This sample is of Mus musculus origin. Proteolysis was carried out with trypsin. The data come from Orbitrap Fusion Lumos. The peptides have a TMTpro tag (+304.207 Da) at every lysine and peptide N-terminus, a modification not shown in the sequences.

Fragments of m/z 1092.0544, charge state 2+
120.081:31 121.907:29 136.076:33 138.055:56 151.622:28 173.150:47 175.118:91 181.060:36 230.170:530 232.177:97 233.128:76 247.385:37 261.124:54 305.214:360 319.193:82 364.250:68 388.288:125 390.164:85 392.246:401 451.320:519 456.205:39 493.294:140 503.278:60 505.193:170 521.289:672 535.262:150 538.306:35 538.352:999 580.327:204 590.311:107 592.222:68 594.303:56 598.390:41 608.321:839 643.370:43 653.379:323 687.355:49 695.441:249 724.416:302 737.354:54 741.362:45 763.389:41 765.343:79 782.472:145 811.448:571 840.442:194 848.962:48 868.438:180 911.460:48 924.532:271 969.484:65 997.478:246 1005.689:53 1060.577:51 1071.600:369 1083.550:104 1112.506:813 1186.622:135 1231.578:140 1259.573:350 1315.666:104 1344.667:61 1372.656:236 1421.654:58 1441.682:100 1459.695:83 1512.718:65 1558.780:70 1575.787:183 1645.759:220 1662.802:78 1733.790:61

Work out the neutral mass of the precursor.
It is 2182.094 Da, since (m/z − 1.00728) × 2 gives that value.

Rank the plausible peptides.
SESPYEDFLSADSK
P(correct): 0.99

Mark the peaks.
ion	m/z
y(1)	451.320
y(2)	538.352
y(3)	653.379
y(4)	724.416
y(5)	811.448
y(6)	924.532
y(7)	1071.600
y(8)	1186.622
y(9)	1315.666
y(11)	1575.787
b(1)	392.246
b(2)	521.289
b(3)	608.321
b(5)	868.438
b(6)	997.478
b(7)	1112.506
b(8)	1259.573
b(9)	1372.656
b(10)	1459.695
b(12)	1645.759
b(2)-H2O	503.278
b(3)-H2O	590.311
b(10)-H2O	1441.682
b(11)-H2O	1512.718
a(1)	364.250
a(2)	493.294
a(3)	580.327
a(5)	840.442
a(6)	969.484
a(8)	1231.578
a(9)	1344.667
internal PY-CO	233.128
internal PY	261.124
internal PYE	390.164
internal PYED	505.193
internal PYEDFL	765.343
imm. F	120.081
imm. Y	136.076
cleaved tag	305.214

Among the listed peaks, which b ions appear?
b1, b2, b3, b5, b6, b7, b8, b9, b10 and b12.

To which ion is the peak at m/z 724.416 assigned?
You are looking at y(4) at m/z 724.416, which corresponds to the last 4 residues (ADSK), charge 1+.

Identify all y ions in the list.
y1, y2, y3, y4, y5, y6, y7, y8, y9 and y11.

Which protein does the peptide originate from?
Microtubule-associated protein 1B (Map1b, P14873), residues 1401 to 1414.